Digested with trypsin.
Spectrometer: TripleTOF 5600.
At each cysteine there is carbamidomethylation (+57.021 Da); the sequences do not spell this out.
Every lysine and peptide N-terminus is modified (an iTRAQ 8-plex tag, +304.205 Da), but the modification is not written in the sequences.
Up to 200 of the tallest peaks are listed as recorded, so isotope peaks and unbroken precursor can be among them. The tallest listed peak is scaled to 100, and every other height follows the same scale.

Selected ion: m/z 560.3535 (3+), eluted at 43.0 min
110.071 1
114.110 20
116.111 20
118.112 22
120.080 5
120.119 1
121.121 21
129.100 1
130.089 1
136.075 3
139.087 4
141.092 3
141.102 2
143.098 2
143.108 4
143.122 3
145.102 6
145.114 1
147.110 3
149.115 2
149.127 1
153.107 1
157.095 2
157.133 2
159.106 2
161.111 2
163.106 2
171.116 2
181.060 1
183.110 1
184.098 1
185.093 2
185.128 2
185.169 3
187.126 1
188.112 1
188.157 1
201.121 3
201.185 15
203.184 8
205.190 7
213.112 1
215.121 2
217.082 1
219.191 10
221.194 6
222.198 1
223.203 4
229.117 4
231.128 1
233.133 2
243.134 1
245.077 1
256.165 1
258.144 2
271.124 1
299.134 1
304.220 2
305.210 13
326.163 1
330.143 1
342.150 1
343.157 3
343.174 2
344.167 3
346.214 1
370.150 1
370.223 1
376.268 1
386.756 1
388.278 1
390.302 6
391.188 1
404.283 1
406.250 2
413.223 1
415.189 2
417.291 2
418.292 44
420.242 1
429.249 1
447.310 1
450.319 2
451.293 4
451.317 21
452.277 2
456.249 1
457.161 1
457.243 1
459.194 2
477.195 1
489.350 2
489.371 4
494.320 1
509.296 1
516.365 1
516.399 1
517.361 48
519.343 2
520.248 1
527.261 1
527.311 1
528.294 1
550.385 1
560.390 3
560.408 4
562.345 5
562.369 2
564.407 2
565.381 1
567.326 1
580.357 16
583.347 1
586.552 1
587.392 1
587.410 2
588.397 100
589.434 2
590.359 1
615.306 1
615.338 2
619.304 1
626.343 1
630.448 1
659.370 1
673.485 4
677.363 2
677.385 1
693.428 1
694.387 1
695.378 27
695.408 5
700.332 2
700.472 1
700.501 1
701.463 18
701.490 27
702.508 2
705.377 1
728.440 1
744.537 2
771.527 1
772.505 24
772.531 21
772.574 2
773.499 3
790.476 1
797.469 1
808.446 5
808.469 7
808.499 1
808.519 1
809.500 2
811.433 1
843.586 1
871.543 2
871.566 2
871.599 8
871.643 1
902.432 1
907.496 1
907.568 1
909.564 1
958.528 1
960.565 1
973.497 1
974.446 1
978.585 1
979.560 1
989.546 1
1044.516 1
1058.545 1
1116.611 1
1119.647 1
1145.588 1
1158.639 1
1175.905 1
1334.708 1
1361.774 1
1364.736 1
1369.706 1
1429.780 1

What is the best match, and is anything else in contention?
LVAIAVIDEK
Est. probability: 99%

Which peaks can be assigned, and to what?
m/z 451.317: y1
m/z 580.357: y2
m/z 695.378: y3
m/z 808.469: y4
m/z 978.585: y6
m/z 418.292: b1
m/z 517.361: b2
m/z 588.397: b3
m/z 701.490: b4
m/z 772.531: b5
m/z 871.599: b6
m/z 562.345: y2-18
m/z 677.385: y3-18
m/z 960.565: y6-18
m/z 390.302: a1
m/z 489.371: a2
m/z 673.485: a4
m/z 157.133: internal AI-28
m/z 185.128: internal AI
m/z 201.121: internal ID-28
m/z 217.082: internal DE-28
m/z 229.117: internal ID
m/z 245.077: internal DE
m/z 256.165: internal AIA
m/z 305.210: tag ion
m/z 114.110: reporter
m/z 116.111: reporter
m/z 118.112: reporter
m/z 120.119: reporter
m/z 121.121: reporter

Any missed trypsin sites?
None.

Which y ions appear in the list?
y1, y2, y3, y4 and y6.